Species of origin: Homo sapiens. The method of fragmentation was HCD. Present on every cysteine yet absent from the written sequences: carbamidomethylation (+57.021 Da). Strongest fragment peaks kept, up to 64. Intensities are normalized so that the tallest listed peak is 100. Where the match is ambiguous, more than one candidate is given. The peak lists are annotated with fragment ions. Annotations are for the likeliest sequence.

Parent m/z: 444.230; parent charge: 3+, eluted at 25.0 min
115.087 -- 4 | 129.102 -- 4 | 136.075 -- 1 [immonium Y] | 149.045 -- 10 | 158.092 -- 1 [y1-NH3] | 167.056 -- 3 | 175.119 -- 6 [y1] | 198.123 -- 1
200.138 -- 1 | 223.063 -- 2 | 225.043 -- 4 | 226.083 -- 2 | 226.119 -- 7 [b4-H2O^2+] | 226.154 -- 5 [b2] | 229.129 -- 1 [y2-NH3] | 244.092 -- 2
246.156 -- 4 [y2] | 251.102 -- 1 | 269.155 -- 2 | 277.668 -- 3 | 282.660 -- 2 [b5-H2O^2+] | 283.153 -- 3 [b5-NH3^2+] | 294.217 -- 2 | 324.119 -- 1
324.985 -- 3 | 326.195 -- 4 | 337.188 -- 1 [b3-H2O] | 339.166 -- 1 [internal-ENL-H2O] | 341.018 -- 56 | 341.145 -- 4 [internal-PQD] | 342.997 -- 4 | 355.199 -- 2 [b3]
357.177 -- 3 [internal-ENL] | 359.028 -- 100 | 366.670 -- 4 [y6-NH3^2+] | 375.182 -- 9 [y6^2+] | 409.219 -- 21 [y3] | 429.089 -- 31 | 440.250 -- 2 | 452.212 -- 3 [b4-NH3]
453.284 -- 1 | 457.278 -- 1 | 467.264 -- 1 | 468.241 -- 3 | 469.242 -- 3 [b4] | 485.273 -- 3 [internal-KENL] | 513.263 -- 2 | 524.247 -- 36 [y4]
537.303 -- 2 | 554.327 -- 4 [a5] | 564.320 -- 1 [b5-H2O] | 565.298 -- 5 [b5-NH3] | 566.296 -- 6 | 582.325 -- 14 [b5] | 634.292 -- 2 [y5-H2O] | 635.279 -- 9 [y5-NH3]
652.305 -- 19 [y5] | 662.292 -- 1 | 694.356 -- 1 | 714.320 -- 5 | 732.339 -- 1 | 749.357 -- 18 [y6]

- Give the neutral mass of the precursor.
  The value is 1329.668 Da, the product of (m/z − 1.00728) and 3.

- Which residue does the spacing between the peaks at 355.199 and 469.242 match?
  With a residue mass of 114.043, asparagine (N) matches the gap of 114.043.

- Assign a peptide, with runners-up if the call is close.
  PKENLPQDYAR
Estimated confidence: 99%

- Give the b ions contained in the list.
  b2, b3, b4 and b5.

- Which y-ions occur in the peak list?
  y1, y2, y3, y4, y5 and y6.

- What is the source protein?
  Pre-rRNA-processing protein TSR1 homolog (TSR1, Q2NL82), residues 516 to 526.

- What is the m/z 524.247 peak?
  Identity of m/z 524.247: y4 - the last 4 residues (DYAR), charge 1+.